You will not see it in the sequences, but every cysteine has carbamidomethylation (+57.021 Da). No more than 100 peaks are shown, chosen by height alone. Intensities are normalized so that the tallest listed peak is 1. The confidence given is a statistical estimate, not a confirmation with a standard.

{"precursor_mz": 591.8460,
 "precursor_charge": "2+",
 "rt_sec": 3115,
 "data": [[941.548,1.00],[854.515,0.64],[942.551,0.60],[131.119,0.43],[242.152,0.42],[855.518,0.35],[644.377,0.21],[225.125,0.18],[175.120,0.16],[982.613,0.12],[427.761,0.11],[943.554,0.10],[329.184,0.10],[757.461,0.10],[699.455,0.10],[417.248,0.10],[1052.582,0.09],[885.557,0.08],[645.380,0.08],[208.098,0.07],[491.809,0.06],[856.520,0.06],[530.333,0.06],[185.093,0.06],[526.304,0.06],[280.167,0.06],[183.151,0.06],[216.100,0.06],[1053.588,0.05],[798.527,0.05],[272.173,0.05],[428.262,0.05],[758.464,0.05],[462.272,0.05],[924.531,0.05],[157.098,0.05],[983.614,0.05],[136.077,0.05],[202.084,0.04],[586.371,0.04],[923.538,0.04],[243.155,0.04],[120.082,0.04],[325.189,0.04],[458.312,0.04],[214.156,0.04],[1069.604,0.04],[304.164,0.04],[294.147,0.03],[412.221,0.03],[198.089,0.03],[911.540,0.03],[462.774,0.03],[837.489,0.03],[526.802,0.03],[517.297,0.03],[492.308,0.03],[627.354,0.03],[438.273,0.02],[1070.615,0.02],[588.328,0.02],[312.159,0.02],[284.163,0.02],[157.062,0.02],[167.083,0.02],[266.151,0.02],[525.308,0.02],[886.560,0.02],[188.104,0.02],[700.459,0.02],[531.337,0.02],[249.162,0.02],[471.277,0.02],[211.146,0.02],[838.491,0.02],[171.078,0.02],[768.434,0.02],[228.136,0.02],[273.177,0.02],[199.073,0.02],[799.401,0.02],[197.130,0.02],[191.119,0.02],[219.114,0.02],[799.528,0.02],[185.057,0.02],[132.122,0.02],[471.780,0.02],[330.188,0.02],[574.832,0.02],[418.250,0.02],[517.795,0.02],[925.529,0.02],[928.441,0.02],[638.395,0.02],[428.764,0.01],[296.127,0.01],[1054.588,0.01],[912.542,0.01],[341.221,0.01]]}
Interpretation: LQSPLNILER, probability 99%
Source protein: AT-rich interactive domain-containing protein 4A isoform X2 (LOC113504862, A0A7E5WQX1)
Order not shown by the fragments: none
Ions assigned: {"157.098": "int SP-CO", "167.083": "int SP-H2O", "175.120": "y1", "183.151": "int PL-CO", "185.093": "int SP", "188.104": "int QS-CO", "198.089": "int QS-H2O", "211.146": "int PL", "214.156": "a2", "216.100": "int QS", "225.125": "b2-NH3", "228.136": "int LN", "242.152": "b2", "243.155": "b2 M+1", "304.164": "y2", "312.159": "b3-NH3", "325.189": "int PLN", "329.184": "b3", "330.188": "b3 M+1", "341.221": "int LNI", "412.221": "int SPLN", "417.248": "y3", "418.250": "y3 M+1", "427.761": "y7++", "428.262": "y7++ M+1", "428.764": "y7++ M+2", "438.273": "int PLNI", "462.272": "y8-H2O++", "462.774": "y8-H2O++ M+1", "471.277": "y8++", "471.780": "y8++ M+1", "526.304": "y9-H2O++", "526.802": "y9-H2O++ M+1", "530.333": "y4", "531.337": "y4 M+1", "627.354": "y5-NH3", "644.377": "y5", "645.380": "y5 M+1", "757.461": "y6", "758.464": "y6 M+1", "837.489": "y7-NH3", "838.491": "y7-NH3 M+1", "854.515": "y7", "855.518": "y7 M+1", "856.520": "y7 M+2", "923.538": "y8-H2O", "941.548": "y8", "942.551": "y8 M+1", "943.554": "y8 M+2", "1052.582": "y9-NH3", "1053.588": "y9-NH3 M+1", "1054.588": "y9-NH3 M+2", "1069.604": "y9", "1070.615": "y9 M+1"}

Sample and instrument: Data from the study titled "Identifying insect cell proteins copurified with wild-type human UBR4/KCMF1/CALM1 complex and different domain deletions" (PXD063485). Organism of origin: Trichoplusia ni. Experimental condition: strain: High Five cells; material: purified recombinant human UBR4/KCMF1/CALM1 complex with copurified insect proteins; extract: HisTrap affinity and size-exclusion purification. Digested with trypsin. Fragment spectra were generated by HCD and measured on Orbitrap Exploris 480.